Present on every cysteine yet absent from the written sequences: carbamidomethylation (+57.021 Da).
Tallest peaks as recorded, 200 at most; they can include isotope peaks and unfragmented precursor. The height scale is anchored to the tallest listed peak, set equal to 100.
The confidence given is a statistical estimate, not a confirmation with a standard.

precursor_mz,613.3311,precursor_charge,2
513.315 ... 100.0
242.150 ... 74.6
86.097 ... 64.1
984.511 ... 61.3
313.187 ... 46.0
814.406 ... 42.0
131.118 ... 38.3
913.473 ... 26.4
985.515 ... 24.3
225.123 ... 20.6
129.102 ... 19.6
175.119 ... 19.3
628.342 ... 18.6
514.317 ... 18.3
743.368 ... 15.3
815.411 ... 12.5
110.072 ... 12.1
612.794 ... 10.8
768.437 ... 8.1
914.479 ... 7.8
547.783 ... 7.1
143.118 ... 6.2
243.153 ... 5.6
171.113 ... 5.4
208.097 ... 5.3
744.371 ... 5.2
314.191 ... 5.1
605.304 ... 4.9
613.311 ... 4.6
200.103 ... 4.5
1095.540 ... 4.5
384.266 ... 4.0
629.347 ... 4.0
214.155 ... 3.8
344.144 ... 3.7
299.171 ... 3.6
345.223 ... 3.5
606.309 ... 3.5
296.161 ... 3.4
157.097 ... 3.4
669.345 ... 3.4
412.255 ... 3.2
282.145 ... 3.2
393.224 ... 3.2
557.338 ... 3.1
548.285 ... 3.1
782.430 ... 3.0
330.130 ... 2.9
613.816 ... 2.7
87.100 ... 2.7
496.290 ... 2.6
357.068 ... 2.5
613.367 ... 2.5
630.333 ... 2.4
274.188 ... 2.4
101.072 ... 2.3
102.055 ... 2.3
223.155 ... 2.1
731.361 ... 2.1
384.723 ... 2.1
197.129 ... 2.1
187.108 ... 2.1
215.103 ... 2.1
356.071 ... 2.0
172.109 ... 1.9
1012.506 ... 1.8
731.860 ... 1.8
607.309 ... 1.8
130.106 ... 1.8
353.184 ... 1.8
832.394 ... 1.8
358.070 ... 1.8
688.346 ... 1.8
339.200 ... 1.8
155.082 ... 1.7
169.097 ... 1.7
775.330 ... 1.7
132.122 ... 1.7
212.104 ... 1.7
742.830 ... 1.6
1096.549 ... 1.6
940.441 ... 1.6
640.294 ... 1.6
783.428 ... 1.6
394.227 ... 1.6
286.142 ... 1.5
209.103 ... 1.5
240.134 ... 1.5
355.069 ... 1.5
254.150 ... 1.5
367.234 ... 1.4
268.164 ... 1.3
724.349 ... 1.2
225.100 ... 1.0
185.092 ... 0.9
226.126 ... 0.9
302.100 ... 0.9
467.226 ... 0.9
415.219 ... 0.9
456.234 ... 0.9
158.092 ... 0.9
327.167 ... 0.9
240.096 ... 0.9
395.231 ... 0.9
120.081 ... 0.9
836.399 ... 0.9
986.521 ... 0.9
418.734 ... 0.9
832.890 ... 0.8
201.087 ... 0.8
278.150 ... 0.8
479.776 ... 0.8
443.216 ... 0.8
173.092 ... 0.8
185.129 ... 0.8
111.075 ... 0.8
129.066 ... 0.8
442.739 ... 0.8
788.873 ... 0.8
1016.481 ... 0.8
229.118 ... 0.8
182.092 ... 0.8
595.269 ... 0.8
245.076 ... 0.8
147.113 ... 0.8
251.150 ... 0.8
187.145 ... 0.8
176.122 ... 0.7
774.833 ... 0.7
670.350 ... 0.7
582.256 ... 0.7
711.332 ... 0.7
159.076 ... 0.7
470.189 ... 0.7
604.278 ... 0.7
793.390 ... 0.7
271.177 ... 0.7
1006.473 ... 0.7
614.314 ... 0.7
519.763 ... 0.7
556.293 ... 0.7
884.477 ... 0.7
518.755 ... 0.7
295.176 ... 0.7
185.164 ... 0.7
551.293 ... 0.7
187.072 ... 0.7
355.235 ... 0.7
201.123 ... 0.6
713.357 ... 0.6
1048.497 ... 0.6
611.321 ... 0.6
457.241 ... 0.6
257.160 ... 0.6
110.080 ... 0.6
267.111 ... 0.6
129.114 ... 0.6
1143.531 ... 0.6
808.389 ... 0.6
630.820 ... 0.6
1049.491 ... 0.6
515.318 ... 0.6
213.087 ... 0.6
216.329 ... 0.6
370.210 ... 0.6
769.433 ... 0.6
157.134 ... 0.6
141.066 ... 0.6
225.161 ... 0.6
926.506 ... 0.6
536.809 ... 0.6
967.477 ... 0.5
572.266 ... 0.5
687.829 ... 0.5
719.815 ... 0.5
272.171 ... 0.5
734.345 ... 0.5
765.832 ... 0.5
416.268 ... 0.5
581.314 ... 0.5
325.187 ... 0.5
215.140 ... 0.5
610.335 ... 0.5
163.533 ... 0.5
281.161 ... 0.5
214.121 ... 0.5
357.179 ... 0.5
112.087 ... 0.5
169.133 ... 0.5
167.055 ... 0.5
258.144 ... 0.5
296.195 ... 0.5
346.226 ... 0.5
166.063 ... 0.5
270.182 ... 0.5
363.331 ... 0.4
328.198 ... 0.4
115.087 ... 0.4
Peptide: LQAVADDPAAVR
Chance of being right: 99%
PTMs: none | Elemental formula: C52H88N16O18 | Theoretical neutral mass: 1224.6463 Da | Matched intensity: 72% | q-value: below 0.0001 | Protein: Methylenetetrahydrofolate reductase (metF, Q0RNS4) | Residues whose order the peaks leave open: L1-Q2, P8-A9
Annotated peaks:
imm(L/I): 86.097
imm(L/I) iso1: 87.100
imm(Q): 101.072
imm(R-NH3): 112.087
imm(R): 129.114
internal AV-CO: 143.118
y1-NH3: 158.092
internal AD-CO: 159.076
internal PA: 169.097
internal AV: 171.113
internal QA-CO: 172.109
y1: 175.119
y1 iso1: 176.122
internal DP-CO: 185.092
internal AD: 187.072
internal QA: 200.103
internal DP: 213.087
a2: 214.155
b2-NH3: 225.123
b2-NH3 iso1: 226.126
internal PAA: 240.134
b2: 242.150
b2 iso1: 243.153
y2-NH3: 257.160
y2: 274.188
internal VAD: 286.142
b3-H2O: 295.176
b3-NH3: 296.161
internal QAV: 299.171
internal ADD: 302.100
b3: 313.187
b3 iso1: 314.191
y3-NH3: 328.198
internal PAAV: 339.200
y3: 345.223
y3 iso1: 346.226
internal AVAD: 357.179
internal QAVA: 370.210
b4: 412.255
y5-NH3: 496.290
y5: 513.315
y5 iso1: 514.317
y5 iso2: 515.318
y11-H2O++: 547.783
y11-H2O++ iso1: 548.285
y6-H2O: 610.335
y6: 628.342
y6 iso1: 629.347
y7: 743.368
y7 iso1: 744.371
y8: 814.406
y8 iso1: 815.411
y9: 913.473
y9 iso1: 914.479
y10-NH3: 967.477
y10: 984.511
y10 iso1: 985.515
y10 iso2: 986.521
y11-NH3: 1095.540
y11-NH3 iso1: 1096.549
Likely also present: GVLQTEHSM[Oxidation]TEPDAFR/3 at m/z 611.95, with b2 157.097, b3 270.182, y3 393.224, y5 605.304, y6 734.345

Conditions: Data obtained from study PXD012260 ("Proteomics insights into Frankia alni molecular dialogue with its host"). Material from Frankia alni ACN14a was analysed. Sample conditions: strain: ACN14a. Digestion: trypsin. MS used: Q Exactive.